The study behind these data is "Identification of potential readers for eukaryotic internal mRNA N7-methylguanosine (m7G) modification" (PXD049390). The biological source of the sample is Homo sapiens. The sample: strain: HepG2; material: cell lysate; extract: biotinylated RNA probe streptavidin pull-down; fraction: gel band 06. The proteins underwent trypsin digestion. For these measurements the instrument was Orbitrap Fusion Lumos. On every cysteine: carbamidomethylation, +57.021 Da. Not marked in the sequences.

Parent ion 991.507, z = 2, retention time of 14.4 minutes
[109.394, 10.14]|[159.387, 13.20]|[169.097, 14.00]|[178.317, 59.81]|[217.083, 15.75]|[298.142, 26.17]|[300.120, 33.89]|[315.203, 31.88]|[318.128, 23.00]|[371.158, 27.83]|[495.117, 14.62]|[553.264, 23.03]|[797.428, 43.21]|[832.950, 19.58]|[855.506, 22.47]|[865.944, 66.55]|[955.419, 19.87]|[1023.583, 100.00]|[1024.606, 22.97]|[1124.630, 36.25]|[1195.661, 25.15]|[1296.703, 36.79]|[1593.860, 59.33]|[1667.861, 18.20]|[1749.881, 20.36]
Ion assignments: 315.20: y3 +PAK, 855.51: y8, 1023.58: y10 +PA, 1124.63: y11 +T, 1195.66: y12 +A, 1296.70: y13 +T, 1593.86: y16 +PAE, 797.43: y16++, 832.95: y17++ +A, 217.08: b2 +SE, 318.13: b3 +T, 300.12: b3-H2O, 371.16: b4-H2O, 169.10: int AP, 298.14: int PAE
Candidate: SETAPAETATPAPVEKSPAK
Posterior probability: 90%
PTMs: none | Formula: C85H140N22O32 | Monoisotopic mass: 1981.0004 Da | Backbone bonds with an ion: 9 of 19 | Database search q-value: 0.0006 | Protein: Histone H1.5 (H1-5, P16401) | Protein's organism: Homo sapiens | Stretches of unproven order: S1-E2, P5-E7, P11-A12, P13-S17, P18-K20